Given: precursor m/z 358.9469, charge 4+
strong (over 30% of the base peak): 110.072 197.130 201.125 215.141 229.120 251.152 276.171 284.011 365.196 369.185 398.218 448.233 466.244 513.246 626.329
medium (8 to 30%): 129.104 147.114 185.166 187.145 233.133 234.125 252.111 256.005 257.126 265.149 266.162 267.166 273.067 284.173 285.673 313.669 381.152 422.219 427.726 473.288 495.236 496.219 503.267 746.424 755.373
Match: LHNTIVEIN(deam)NHK
Posterior probability: 0.95
Molecular formula: C62H101N19O20; Share of listed intensity explained: 75%; Cleavages seen: 10 of 11; Species: Homo sapiens; Measured neutral mass: 1431.758 Da; Order not shown by the fragments: L1-H2
Peak assignments: 147.11 y1, 284.17 y2, 398.22 y3, 513.25 y4, 257.13 y4^2, 626.33 y5, 313.67 y5^2, 755.37 y6, 427.73 y7^2, 251.15 b2, 365.20 b3, 466.24 b4, 129.10 y1-18, 266.16 y2-18, 495.24 y4-18, 496.22 y4-17, 369.19 y6-18^2, 448.23 b4-18, 187.15 TI-28 internal, 197.13 TI-18 internal, 201.13 VE-28 internal, 215.14 TI internal, 229.12 VE internal, 252.11 HN internal, 110.07 Imm-H

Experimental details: The material is from Homo sapiens. Cleaved with trypsin. The technique used to fragment the peptides was HCD.